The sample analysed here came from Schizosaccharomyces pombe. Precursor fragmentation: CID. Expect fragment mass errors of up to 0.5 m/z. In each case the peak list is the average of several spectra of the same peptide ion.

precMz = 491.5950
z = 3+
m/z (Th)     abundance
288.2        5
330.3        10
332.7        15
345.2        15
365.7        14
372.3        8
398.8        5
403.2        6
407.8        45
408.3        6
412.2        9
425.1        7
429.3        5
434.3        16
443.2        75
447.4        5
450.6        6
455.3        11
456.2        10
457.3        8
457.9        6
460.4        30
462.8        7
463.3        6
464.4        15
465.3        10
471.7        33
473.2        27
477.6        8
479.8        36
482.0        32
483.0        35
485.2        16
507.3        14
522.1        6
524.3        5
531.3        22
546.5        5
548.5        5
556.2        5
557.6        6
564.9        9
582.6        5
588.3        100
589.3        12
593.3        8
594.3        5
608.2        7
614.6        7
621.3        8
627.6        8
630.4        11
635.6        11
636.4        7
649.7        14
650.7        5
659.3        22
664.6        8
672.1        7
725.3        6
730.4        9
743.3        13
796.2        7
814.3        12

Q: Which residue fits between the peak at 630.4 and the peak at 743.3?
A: The spacing of 112.9 matches leucine or isoleucine (L/I), whose residue mass is 113.1.

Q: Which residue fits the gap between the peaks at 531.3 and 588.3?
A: The peaks are 57.0 apart, matching glycine (G) with residue mass 57.0.

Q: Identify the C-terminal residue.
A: Arginine, R.

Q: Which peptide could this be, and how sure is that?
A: EQTASLIAAGADGLR
Probability: 0.99

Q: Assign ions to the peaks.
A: y2 at 288.2; y7^2+ at 330.3; y3 at 345.2; y8^2+ at 365.7; b7^2+ at 372.3; b8^2+ at 407.8; b4-H2O at 412.2; b9-H2O^2+ at 434.3; b9^2+ at 443.2; y4 at 460.4; b10^2+ at 471.7; b11^2+ at 507.3; y5 at 531.3; b12^2+ at 564.9; y6 at 588.3; y6 iso1 at 589.3; b13^2+ at 593.3; b6 at 630.4; b14^2+ at 649.7; y7 at 659.3; y8 at 730.4; b7 at 743.3; b8 at 814.3

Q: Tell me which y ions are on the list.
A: y2, y3, y4, y5, y6, y7 and y8.

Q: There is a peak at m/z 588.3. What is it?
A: The peak at m/z 588.3 is y6: the last 6 residues (GADGLR), charge 1+.

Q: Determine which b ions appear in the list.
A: b6, b7, b8, b9, b10, b11, b12, b13 and b14.

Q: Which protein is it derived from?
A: Inosine-5'-monophosphate dehydrogenase (gua1, O14344), residues 314 to 328.